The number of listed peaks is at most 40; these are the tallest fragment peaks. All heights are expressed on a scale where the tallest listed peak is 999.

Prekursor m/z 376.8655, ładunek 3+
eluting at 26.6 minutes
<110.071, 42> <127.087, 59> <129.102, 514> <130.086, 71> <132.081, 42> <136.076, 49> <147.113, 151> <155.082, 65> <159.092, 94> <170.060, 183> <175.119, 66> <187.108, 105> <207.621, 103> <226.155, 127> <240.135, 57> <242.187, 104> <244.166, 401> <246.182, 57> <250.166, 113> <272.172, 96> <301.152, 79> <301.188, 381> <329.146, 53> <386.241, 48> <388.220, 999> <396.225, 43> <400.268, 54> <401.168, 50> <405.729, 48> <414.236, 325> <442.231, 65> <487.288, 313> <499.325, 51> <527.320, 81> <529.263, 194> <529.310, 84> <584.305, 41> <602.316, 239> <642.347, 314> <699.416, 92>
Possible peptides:
1. WDQGLEKPR, 0.90
Modifications: none | Calculated monoisotopic mass: 1127.5724 Da | Precursor error: +2.0 ppm | Explained intensity: 9% | Bond coverage: 5 of 8 | Observed mass: 1127.575 Da
Peak labels: {"159.092": "immonium W", "175.119": "y_1", "272.172": "y_2", "400.268": "y_3", "405.729": "y_7-NH3++", "529.310": "y_4", "699.416": "y_6"}

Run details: Taxon: Cricetulus griseus. Experimental condition: strain: CHO-K1GS (non-antibody producing); material: cell pellet; medium: CD FortiCHO with 4 mM L-glutamine; treatment: cycloheximide before harvest; dose: 100 µg/ml for 5 min; time: 96 h (exponential phase). Proteolysis was carried out with trypsin. Fragmentation was carried out by HCD, with Orbitrap Eclipse as the instrument.